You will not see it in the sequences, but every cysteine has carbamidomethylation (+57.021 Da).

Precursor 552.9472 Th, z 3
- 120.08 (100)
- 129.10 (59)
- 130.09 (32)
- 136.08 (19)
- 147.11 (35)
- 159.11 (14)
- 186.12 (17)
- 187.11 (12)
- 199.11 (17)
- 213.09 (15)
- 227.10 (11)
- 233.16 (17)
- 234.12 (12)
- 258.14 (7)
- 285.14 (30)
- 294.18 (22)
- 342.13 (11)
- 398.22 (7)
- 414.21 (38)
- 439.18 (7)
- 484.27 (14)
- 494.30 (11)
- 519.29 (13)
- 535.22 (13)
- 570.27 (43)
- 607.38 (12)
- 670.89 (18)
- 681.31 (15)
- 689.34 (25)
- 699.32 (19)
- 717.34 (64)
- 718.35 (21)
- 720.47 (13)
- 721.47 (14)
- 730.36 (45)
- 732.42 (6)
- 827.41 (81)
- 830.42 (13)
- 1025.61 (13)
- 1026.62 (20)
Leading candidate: HFIGDFLPPDELEK
Match confidence: 0.99
Lower-ranked matches: none found
Formula: C78H113N17O23
Bond coverage: 7 of 13
Protein: SURP and G-patch domain-containing protein 1 (Sugp1, Q8CH02)
Position in protein: 521-534
Species: Mus musculus
Observed mass: 1655.820 Da
Stretches of unproven order: H1-F2, G4-D5, P9-E13
Identified fragments: Imm-F 120.08 | y1-H2O 129.10 | y1-NH3 130.09 | y1 147.11 | int PD 213.09 | y2-H2O 258.14 | b2 285.14 | int PDE 342.13 | b3 398.22 | y7++ 414.21 | int PPDE 439.18 | b5 570.27 | int PPDELE 681.31 | a6 689.34 | b6-H2O 699.32 | b6 717.34 | y6 730.36 | y7 827.41 | b7 830.42

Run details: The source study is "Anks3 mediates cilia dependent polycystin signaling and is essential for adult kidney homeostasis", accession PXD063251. Derived from Mus musculus. The sample: strain: Pkd1 flox/flox; Pax8rtTA; TetOCre; material: primary kidney cell culture; extract: anti-Anks3 immunoprecipitate, 75 kDa gel band. Peptides were produced with trypsin as the protease. Spectra from Q Exactive Plus.